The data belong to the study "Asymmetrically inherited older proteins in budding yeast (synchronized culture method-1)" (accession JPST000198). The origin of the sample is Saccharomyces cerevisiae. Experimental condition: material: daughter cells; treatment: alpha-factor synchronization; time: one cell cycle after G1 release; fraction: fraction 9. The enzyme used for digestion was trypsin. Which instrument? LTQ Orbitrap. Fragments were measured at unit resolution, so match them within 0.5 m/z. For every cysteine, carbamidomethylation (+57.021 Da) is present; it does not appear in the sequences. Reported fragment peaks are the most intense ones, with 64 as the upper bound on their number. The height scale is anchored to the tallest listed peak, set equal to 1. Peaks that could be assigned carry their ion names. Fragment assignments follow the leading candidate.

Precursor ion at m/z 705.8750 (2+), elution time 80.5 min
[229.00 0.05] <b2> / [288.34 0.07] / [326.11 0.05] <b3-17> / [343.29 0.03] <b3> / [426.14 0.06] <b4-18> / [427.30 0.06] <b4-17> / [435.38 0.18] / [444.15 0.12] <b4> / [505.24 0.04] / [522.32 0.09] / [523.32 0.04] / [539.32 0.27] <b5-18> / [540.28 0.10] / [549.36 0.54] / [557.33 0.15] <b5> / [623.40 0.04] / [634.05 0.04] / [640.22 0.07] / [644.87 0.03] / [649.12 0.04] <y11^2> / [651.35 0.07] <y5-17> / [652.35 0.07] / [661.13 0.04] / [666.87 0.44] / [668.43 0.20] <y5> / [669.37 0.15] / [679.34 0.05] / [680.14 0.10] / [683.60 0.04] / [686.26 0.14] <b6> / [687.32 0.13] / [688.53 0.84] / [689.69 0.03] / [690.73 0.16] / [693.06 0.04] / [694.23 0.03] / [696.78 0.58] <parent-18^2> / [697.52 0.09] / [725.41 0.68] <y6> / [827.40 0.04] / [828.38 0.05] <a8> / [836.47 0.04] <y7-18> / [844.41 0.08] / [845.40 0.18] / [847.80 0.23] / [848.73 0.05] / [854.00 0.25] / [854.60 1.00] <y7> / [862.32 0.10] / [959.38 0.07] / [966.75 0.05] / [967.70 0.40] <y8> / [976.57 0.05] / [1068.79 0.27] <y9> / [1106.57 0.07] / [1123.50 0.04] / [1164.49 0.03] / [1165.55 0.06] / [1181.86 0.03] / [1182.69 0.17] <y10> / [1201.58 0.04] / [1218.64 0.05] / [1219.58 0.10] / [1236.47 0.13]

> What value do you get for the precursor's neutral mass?
Take the m/z, subtract 1.00728, multiply what remains by 2, and you get 1409.735 Da.

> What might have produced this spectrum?
NNNTIEGLNFIR[Label:13C(6)] 0.99